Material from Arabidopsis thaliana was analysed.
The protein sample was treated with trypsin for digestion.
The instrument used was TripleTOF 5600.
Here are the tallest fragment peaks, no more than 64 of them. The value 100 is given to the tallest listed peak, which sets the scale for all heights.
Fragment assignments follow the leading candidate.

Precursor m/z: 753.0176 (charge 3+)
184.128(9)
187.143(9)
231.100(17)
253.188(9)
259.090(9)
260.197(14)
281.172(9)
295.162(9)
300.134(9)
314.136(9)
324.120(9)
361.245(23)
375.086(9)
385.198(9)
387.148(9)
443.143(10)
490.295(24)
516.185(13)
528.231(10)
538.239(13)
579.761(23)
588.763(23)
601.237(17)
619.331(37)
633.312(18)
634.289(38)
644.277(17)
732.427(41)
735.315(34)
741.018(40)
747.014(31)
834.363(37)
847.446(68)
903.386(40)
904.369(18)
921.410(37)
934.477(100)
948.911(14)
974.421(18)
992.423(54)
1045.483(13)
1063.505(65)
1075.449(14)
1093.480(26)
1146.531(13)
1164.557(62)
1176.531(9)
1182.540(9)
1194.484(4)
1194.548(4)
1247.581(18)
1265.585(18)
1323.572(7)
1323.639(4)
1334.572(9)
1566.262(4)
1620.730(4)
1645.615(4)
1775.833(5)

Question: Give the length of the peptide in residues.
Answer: Residue count: 21.

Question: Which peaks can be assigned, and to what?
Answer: 231.100 = int TE, 260.197 = y2, 361.245 = y3, 490.295 = y4, 538.239 = b11-H2O 2+, 588.763 = b12-H2O 2+, 619.331 = y5, 633.312 = y11 2+, 634.289 = b6, 732.427 = y6, 747.014 = precursor-H2O 3+, 834.363 = b8, 847.446 = y7, 903.386 = b9-H2O, 904.369 = b9-NH3, 921.410 = b9, 934.477 = y8, 948.911 = b18 2+, 974.421 = b10-H2O, 992.423 = b10, 1063.505 = y9, 1075.449 = b11-H2O, 1093.480 = b11, 1146.531 = y10-H2O, 1164.557 = y10, 1176.531 = b12-H2O, 1194.548 = b12, 1247.581 = y11-H2O, 1323.572 = b13, 1620.730 = b16-H2O

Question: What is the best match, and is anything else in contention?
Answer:
- KGDFADEASATTESDIEETLK (99%)

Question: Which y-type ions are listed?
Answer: y2, y3, y4, y5, y6, y7, y8, y9, y10 and y11.

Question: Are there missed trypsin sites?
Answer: The enzyme failed to cut after K1, giving a count of 1.

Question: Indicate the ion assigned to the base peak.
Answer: m/z 934.477 is due to y8, that is, the last 8 residues (SDIEETLK), charge 1+.